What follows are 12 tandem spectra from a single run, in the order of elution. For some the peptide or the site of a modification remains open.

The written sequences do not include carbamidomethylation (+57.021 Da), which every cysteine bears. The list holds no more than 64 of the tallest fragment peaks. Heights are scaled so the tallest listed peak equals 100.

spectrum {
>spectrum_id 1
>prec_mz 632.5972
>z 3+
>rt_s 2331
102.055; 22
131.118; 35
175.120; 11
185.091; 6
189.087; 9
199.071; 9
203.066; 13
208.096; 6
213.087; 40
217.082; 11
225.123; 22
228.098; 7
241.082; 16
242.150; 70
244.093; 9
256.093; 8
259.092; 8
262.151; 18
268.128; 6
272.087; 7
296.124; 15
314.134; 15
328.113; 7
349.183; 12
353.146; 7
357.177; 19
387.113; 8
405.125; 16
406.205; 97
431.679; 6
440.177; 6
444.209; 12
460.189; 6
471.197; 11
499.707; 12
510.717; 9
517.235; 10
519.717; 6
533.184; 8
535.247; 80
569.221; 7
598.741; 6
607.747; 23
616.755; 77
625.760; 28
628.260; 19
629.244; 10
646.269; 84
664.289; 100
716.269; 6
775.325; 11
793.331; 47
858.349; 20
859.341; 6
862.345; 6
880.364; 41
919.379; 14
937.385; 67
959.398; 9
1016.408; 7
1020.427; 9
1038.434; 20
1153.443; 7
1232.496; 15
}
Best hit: LQDSSDPDTGSEEEGSSR, probability 99%
Theoretical neutral mass: 1894.7664 Da
Error: +1.8 ppm
Protein: Rho guanine nucleotide exchange factor 2 (ARHGEF2, Q92974)
Location: 937-954
Organism: Homo sapiens
Fragment assignments:
y_1: 175.120
y_2: 262.151
y_3: 349.183
y_4: 406.205
y_5: 535.247
y_5++: 268.128
y_6: 664.289
y_7: 793.331
y_8: 880.364
y_9: 937.385
y_10: 1038.434
y_10++: 519.717
y_12++: 625.760
b_2: 242.150
b_3: 357.177
b_4: 444.209
b_6: 646.269
b_8: 858.349
b_9: 959.398
b_10: 1016.408
b_12: 1232.496
y_5-H2O: 517.235
y_7-H2O: 775.325
y_8-H2O++: 431.679
y_9-H2O: 919.379
y_9-H2O++: 460.189
y_10-H2O: 1020.427
y_10-H2O++: 510.717
y_12-H2O++: 616.755
b_2-NH3: 225.123
b_6-H2O: 628.260
b_6-NH3: 629.244
DP-CO internal: 185.091
DT-CO internal: 189.087
DT-H2O internal: 199.071
DS internal: 203.066
DP internal: 213.087
DT internal: 217.082
EE-H2O internal: 241.082
QD internal: 244.093
EE internal: 259.092
PDT-H2O internal: 296.124
PDT internal: 314.134
DPD internal: 328.113
DSSD internal: 405.125
imm. E: 102.055

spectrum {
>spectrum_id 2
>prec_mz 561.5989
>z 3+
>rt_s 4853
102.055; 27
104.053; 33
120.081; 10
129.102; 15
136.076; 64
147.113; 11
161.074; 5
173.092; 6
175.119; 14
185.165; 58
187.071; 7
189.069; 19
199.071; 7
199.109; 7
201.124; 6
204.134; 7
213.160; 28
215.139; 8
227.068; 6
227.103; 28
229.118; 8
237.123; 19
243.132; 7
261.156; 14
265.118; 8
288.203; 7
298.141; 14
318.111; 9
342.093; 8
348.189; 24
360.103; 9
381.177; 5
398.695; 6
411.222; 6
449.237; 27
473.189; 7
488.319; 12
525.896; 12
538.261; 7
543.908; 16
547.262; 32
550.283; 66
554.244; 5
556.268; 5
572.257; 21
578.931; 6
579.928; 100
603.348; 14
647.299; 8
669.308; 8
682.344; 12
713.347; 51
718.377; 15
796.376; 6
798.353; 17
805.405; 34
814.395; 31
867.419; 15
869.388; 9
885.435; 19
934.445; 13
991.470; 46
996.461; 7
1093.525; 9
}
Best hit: VLEDDPEATYTTSGGK, probability 99%
Theoretical neutral mass: 1681.7683 Da
Error: +3.9 ppm
Protein: Ephrin type-A receptor 2 (EPHA2, P29317)
Location: 763-778
Organism: Homo sapiens
Fragment assignments:
y_1: 147.113
y_2: 204.134
y_3: 261.156
y_4: 348.189
y_5: 449.237
y_6: 550.283
y_7: 713.347
y_8: 814.395
y_9: 885.435
y_11++: 556.268
b_2: 213.160
b_5: 572.257
b_6: 669.308
b_7: 798.353
b_8: 869.388
y_1-H2O: 129.102
y_8-H2O: 796.376
y_8-H2O++: 398.695
y_9-H2O: 867.419
y_10-H2O: 996.461
y_11-H2O: 1093.525
y_11-H2O++: 547.262
b_5-H2O: 554.244
a_2: 185.165
AT internal: 173.092
PE-CO internal: 199.109
LE-CO internal: 215.139
PE internal: 227.103
TY-CO internal: 237.123
LE internal: 243.132
TY internal: 265.118
PEA internal: 298.141
EDD-H2O internal: 342.093
EDD internal: 360.103
LEDD internal: 473.189
imm. E: 102.055
imm. Y: 136.076

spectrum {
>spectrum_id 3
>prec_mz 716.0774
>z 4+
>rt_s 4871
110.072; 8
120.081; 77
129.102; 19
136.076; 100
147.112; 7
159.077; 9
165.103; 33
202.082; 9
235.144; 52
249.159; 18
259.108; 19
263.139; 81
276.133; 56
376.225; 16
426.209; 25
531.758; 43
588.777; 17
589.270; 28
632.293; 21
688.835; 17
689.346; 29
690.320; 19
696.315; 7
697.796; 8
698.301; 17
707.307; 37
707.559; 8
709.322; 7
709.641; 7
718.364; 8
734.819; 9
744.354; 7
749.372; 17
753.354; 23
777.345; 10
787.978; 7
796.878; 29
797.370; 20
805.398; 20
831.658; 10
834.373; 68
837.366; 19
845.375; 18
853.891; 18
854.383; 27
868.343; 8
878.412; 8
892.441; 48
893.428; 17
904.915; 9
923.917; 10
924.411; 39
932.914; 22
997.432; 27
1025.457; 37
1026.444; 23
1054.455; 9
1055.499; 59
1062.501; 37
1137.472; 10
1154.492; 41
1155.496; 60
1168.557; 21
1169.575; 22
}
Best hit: RGPN(+0.98)YTSGYGTNSELSNPSETESERK, probability 99%
Theoretical neutral mass: 2860.2747 Da
Error: +2.0 ppm
Protein: RNA-binding protein FXR1 (FXR1, P51114)
Location: 391-416
Organism: Homo sapiens
Fragment assignments:
y_1: 147.112
y_6: 749.372
y_7: 878.412
y_9: 1062.501
y_9++: 531.758
y_10++: 588.777
y_11++: 632.293
y_12++: 688.835
y_13++: 753.354
y_14++: 796.878
y_15++: 853.891
y_17++: 932.914
b_4: 426.209
b_5: 589.270
b_6: 690.320
b_7: 777.345
b_8: 834.373
b_9: 997.432
b_10: 1054.455
b_11: 1155.496
y_1-H2O: 129.102
y_13-H2O++: 744.354
y_15-NH3++: 845.375
y_17-H2O++: 923.917
y_17-NH3++: 924.411
GT internal: 159.077
NS internal: 202.082
imm. Y: 136.076

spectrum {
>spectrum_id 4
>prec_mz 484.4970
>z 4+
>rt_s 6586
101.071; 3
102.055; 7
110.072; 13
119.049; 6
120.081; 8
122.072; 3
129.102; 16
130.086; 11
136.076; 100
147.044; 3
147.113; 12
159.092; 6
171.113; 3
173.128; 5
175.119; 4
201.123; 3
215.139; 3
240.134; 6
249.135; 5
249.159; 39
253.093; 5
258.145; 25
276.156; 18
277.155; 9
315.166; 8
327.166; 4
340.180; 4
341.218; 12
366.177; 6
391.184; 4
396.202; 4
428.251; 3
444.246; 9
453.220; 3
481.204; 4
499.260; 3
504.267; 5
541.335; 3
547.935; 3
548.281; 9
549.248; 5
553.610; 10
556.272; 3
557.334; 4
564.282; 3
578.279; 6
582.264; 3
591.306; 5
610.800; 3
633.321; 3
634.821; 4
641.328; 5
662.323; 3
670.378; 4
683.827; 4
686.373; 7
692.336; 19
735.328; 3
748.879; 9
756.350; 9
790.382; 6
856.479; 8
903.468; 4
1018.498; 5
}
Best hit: YLYLRN(+0.98)NQIDHIDEK, probability 75%; YLYLRNN(+0.98)QIDHIDEK, probability 15%; YLYLRNNQ(+0.98)IDHIDEK, probability 5%
The fragments leave the site open.
Protein: Lumican (LUM, P51884)
Location: 70-84
Organism: Homo sapiens
Fragment assignments for the leading candidate:
y_1: 147.113
y_2: 276.156
y_3: 391.184
y_4: 504.267
y_5: 641.328
y_6: 756.350
y_9++: 556.272
y_13+++: 553.610
y_14+++: 591.306
b_2: 277.155
y_1-H2O: 129.102
y_1-NH3: 130.086
y_2-H2O: 258.145
a_2: 249.159
DH internal: 253.093
IDH internal: 366.177
DHID internal: 481.204
LRN(+0.98)N internal: 499.260
YLRN(+0.98) internal: 548.281
imm. Q: 101.071
imm. E: 102.055
imm. H: 110.072
imm. Y: 136.076

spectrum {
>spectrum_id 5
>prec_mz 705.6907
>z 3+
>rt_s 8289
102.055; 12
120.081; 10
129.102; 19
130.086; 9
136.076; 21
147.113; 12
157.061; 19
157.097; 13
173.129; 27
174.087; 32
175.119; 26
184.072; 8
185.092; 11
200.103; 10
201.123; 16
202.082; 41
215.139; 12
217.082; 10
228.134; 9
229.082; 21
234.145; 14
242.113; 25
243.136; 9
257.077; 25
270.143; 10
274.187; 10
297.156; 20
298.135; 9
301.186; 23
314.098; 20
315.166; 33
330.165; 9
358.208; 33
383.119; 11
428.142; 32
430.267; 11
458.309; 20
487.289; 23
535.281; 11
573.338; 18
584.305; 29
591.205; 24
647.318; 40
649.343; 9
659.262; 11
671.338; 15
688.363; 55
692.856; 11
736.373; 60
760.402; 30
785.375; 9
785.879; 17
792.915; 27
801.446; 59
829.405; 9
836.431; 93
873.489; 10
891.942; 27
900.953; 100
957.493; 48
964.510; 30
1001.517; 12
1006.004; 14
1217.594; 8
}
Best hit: NSLESISSIDRELSPEGPGK, probability 99%
Theoretical neutral mass: 2114.0491 Da
Error: +0.5 ppm
Protein: Protein scribble homolog (SCRIB, Q14160)
Location: 1219-1238
Organism: Homo sapiens
Fragment assignments:
y_1: 147.113
y_3: 301.186
y_4: 358.208
y_6: 584.305
y_7: 671.338
y_10++: 535.281
y_12++: 649.343
y_13++: 692.856
y_14++: 736.373
y_15++: 792.915
y_16++: 836.431
y_17++: 900.953
y_18++: 957.493
b_2: 202.082
b_3: 315.166
y_1-H2O: 129.102
y_1-NH3: 130.086
y_17-H2O++: 891.942
b_2-H2O: 184.072
b_3-H2O: 297.156
a_2: 174.087
SP-CO internal: 157.097
SL-CO internal: 173.129
SP internal: 185.092
SL internal: 201.123
ES internal: 217.082
SLE internal: 330.165
imm. E: 102.055

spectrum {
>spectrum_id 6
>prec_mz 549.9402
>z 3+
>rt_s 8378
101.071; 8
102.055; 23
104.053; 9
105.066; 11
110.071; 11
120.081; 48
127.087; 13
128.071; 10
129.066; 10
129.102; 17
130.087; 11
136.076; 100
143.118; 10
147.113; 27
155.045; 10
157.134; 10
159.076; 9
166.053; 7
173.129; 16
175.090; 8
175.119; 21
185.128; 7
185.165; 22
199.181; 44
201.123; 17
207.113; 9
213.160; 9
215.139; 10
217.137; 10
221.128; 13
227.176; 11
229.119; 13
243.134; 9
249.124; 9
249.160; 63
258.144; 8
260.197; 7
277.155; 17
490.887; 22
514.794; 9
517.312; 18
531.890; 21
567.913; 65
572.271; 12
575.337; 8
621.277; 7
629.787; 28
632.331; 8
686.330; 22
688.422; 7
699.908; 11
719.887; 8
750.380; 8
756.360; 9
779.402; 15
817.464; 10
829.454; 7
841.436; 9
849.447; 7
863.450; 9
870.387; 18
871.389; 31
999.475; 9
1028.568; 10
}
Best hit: YILDGSGYFDVRDK, probability 99%
Theoretical neutral mass: 1646.7940 Da
Error: +2.9 ppm
Protein: Acireductone dioxygenase (ADI1, Q9BV57)
Location: 97-110
Organism: Homo sapiens
Fragment assignments:
y_1: 147.113
y_4: 517.312
y_5: 632.331
y_6: 779.402
y_8: 999.475
y_10++: 572.271
y_11++: 629.787
y_12++: 686.330
b_2: 277.155
y_1-H2O: 129.102
y_1-NH3: 130.087
y_11-NH3++: 621.277
a_2: 249.160
imm. F: 120.081
imm. Y: 136.076

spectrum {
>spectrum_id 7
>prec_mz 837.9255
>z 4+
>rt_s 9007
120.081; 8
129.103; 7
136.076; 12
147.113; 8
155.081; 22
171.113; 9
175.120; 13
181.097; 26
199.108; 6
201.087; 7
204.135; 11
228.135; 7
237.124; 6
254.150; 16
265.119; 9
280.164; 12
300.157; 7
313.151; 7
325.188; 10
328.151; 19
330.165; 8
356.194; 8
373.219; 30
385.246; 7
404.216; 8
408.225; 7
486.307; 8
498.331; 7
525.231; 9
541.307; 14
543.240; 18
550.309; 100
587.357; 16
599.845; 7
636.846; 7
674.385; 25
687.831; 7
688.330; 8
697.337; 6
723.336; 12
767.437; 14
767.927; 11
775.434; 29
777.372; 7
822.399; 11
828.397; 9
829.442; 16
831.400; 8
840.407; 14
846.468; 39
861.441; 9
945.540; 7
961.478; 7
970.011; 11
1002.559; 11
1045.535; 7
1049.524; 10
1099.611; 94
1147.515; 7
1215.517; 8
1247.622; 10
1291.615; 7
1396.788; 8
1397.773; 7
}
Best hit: YTSTLGTATTGGPTTPAGSTEPTVPGVATSTLPTR, probability 90%
Theoretical neutral mass: 3347.6733 Da
Error: -0.1 ppm
Protein: Mucin-5B (MUC5B, Q9HC84)
Location: 1662-1696
Organism: Homo sapiens
Fragment assignments:
y_1: 175.120
y_3: 373.219
y_4: 486.307
y_5: 587.357
y_6: 674.385
y_7: 775.434
y_8: 846.468
y_9: 945.540
y_10: 1002.559
y_11: 1099.611
y_11++: 550.309
y_12++: 599.845
y_14: 1396.788
y_20++: 970.011
b_2: 265.119
y_3-NH3: 356.194
y_8-NH3: 829.442
y_11-H2O++: 541.307
b_8-H2O: 777.372
b_14-H2O: 1291.615
a_2: 237.124
GP internal: 155.081
LG internal: 171.113
PT-H2O internal: 181.097
PT internal: 199.108
GVA internal: 228.135
VPG internal: 254.150
PTT internal: 300.157
TGGP internal: 313.151
PGVA internal: 325.188
TEP internal: 328.151
PAGSTE internal: 543.240
imm. Y: 136.076

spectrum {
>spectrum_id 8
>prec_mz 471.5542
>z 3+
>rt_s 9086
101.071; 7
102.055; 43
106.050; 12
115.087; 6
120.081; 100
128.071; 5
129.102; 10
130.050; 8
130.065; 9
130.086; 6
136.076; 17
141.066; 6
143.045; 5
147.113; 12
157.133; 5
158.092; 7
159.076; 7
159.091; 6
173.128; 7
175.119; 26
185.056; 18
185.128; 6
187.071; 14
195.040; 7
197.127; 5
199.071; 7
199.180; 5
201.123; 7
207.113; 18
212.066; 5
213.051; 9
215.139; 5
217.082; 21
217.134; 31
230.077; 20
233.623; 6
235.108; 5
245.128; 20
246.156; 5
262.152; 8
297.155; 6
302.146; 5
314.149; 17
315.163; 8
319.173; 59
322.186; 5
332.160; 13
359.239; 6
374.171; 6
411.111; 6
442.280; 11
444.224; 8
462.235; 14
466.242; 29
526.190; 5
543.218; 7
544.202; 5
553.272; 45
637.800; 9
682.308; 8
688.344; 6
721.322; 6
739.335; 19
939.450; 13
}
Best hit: DNPFSLGESFGSR, probability 99%
Theoretical neutral mass: 1411.6368 Da
Error: +2.8 ppm
Protein: ADP-ribosylation factor GTPase-activating protein 2 (ARFGAP2, Q8N6H7)
Location: 360-372
Organism: Homo sapiens
Fragment assignments:
y_1: 175.119
y_2: 262.152
y_3: 319.173
y_4: 466.242
y_4++: 233.623
y_5: 553.272
y_6: 682.308
y_7: 739.335
y_9: 939.450
b_2: 230.077
y_1-NH3: 158.092
y_2-NH3: 245.128
y_3-NH3: 302.146
y_7-H2O: 721.322
b_2-H2O: 212.066
b_2-NH3: 213.051
b_5-H2O: 543.218
b_5-NH3: 544.202
GE-CO internal: 159.076
SL-CO internal: 173.128
GE internal: 187.071
ES-H2O internal: 199.071
SL internal: 201.123
FS-CO internal: 207.113
ES internal: 217.082
FS internal: 235.108
PFS-H2O internal: 314.149
PFS internal: 332.160
imm. E: 102.055
imm. F: 120.081

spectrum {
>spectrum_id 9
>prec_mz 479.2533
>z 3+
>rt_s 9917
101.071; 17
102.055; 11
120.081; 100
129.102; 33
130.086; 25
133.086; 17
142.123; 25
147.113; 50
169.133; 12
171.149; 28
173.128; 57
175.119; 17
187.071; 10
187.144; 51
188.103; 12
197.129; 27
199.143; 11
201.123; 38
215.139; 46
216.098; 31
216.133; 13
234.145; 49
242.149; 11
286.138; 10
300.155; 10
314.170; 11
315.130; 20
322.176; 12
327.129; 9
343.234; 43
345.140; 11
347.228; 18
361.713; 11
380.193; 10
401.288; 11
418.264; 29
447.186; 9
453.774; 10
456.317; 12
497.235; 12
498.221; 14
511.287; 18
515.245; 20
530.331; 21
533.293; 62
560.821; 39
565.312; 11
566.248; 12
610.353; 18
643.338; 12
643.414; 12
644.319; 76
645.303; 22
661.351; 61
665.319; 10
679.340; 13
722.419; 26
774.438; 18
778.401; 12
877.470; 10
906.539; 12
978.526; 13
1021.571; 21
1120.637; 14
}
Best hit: NTEIGFLQDALSK, probability 99%
Theoretical neutral mass: 1434.7355 Da
Error: +1.8 ppm
Protein: Aspartate--tRNA ligase, mitochondrial (DARS2, Q6PI48)
Location: 350-362
Organism: Homo sapiens
Fragment assignments:
y_1: 147.113
y_2: 234.145
y_3: 347.228
y_4: 418.264
y_5: 533.293
y_6: 661.351
y_7: 774.438
y_9: 978.526
b_2: 216.098
b_3: 345.140
b_5: 515.245
y_1-H2O: 129.102
y_1-NH3: 130.086
y_2-H2O: 216.133
y_4-NH3++: 201.123
y_6-H2O: 643.338
y_6-NH3: 644.319
y_6-H2O++: 322.176
b_3-H2O: 327.129
b_5-H2O: 497.235
b_5-NH3: 498.221
a_2: 188.103
DA internal: 187.071
LQ internal: 242.149
EIG internal: 300.155
QDA internal: 315.130
imm. Q: 101.071
imm. E: 102.055
imm. F: 120.081

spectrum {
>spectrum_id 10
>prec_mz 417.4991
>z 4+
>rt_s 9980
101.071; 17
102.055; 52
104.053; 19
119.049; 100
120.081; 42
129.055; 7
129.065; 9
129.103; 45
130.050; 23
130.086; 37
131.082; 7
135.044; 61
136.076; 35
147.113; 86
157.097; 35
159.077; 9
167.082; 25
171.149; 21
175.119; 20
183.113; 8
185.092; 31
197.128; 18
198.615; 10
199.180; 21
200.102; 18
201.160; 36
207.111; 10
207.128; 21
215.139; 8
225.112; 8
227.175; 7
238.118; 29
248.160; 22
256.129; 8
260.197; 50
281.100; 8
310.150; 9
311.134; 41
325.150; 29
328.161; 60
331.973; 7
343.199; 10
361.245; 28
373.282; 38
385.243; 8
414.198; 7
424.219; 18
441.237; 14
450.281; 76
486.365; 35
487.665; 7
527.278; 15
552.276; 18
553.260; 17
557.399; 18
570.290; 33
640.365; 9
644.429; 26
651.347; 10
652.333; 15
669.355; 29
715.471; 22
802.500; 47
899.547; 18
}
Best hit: QAQIEVVPSASALIIK, probability 99%
Theoretical neutral mass: 1665.9665 Da
Error: +0.5 ppm
Protein: Large ribosomal subunit protein uL11 (RPL12, P30050)
Location: 68-83
Organism: Homo sapiens
Fragment assignments:
y_1: 147.113
y_2: 260.197
y_3: 373.282
y_4: 486.365
y_5: 557.399
y_6: 644.429
y_7: 715.471
y_8: 802.500
y_9: 899.547
y_9++: 450.281
b_2: 200.102
b_3: 328.161
b_5: 570.290
b_6: 669.355
y_1-H2O: 129.103
y_1-NH3: 130.086
b_3-H2O: 310.150
b_3-NH3: 311.134
b_4-NH3: 424.219
b_5-H2O: 552.276
b_5-NH3: 553.260
b_6-H2O: 651.347
b_6-NH3: 652.333
a_1: 101.071
SA-CO internal: 131.082
PS-CO internal: 157.097
SA internal: 159.077
PS-H2O internal: 167.082
PS internal: 185.092
VP internal: 197.128
LI-CO internal: 199.180
LI internal: 227.175
PSA-H2O internal: 238.118
PSA internal: 256.129
ASAL internal: 343.199
SALI internal: 385.243
PSASA internal: 414.198
PSASAL internal: 527.278
imm. E: 102.055

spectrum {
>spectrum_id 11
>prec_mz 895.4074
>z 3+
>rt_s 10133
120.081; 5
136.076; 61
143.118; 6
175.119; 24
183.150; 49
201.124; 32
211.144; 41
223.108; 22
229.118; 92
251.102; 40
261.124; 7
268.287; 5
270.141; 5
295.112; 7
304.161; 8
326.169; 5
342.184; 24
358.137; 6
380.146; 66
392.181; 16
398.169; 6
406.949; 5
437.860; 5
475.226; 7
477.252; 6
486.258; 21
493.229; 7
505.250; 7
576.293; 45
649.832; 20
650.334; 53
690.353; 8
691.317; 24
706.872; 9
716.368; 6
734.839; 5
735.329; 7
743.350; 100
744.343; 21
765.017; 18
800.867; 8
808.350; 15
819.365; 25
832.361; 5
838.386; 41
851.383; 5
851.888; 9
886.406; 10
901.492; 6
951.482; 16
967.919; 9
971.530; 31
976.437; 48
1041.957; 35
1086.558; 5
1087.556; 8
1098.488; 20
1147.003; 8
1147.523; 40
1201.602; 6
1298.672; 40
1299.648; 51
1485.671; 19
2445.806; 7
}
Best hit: VEYPIMYSTDPENGHIFN(+0.98)CIQR, probability 90%; VEYPIMYSTDPENGHIFNCIQ(+0.98)R, probability 5%
The fragments leave the site open.
Theoretical neutral mass: 2683.2047 Da
Error: -1.6 ppm
Protein: Glutathione S-transferase 3, mitochondrial (MGST3, O14880)
Location: 38-59
Organism: Homo sapiens
Fragment assignments for the leading candidate:
y_1: 175.119
y_4: 576.293
y_5: 691.317
y_6: 838.386
y_7: 951.482
y_12: 1485.671
y_12++: 743.350
y_13++: 800.867
y_14++: 851.383
y_16++: 976.437
y_17++: 1041.957
y_18++: 1098.488
y_19++: 1147.003
y_19+++: 765.017
b_2: 229.118
b_3: 392.181
y_12-NH3++: 734.839
y_15-NH3++: 886.406
y_16-NH3++: 967.919
a_2: 201.124
PI-CO internal: 183.150
PI internal: 211.144
YS-CO internal: 223.108
YS internal: 251.102
YP internal: 261.124
MY internal: 295.112
PIM internal: 342.184
PENG internal: 398.169
YPIM internal: 505.250
imm. F: 120.081
imm. Y: 136.076
y_14++ M+1: 851.888

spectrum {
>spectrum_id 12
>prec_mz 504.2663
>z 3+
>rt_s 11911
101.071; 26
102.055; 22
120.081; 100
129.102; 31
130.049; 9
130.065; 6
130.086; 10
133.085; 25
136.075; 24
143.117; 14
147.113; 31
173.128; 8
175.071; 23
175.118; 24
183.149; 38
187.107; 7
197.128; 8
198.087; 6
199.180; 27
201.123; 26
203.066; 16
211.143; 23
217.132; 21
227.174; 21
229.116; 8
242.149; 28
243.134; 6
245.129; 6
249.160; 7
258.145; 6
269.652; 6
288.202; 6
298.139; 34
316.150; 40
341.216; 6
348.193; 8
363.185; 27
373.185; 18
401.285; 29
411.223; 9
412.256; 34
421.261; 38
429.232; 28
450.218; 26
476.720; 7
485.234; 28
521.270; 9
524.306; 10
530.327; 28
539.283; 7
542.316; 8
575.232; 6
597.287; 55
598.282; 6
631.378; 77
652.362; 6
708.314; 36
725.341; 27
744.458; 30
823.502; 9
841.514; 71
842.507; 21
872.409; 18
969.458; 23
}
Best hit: DSLILPFQFSSEK, probability 99%
Theoretical neutral mass: 1509.7715 Da
Error: +3.7 ppm
Protein: Elongator complex protein 5 (ELP5, Q8TE02)
Location: 251-263
Organism: Homo sapiens
Fragment assignments:
y_1: 147.113
y_3: 363.185
y_4: 450.218
y_5: 597.287
y_6: 725.341
y_7: 872.409
y_8: 969.458
y_8++: 485.234
b_2: 203.066
b_3: 316.150
b_4: 429.232
b_5: 542.316
y_1-H2O: 129.102
y_1-NH3: 130.086
y_2-H2O: 258.145
y_6-NH3: 708.314
y_8-NH3++: 476.720
b_3-H2O: 298.139
b_4-H2O: 411.223
b_5-H2O: 524.306
a_2: 175.071
SL-CO internal: 173.128
LP-CO internal: 183.149
LI-CO internal: 199.180
SL internal: 201.123
LP internal: 211.143
PF-CO internal: 217.132
LI internal: 227.174
PF internal: 245.129
PFQ internal: 373.185
imm. Q: 101.071
imm. E: 102.055
imm. F: 120.081

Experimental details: Organism: Homo sapiens. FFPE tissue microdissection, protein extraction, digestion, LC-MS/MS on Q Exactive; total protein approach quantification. Sample conditions: material: colorectal tissue, microdissected cells (FFPE); clinical group: cancer. The digest was prepared with trypsin. Peptide fragmentation: HCD.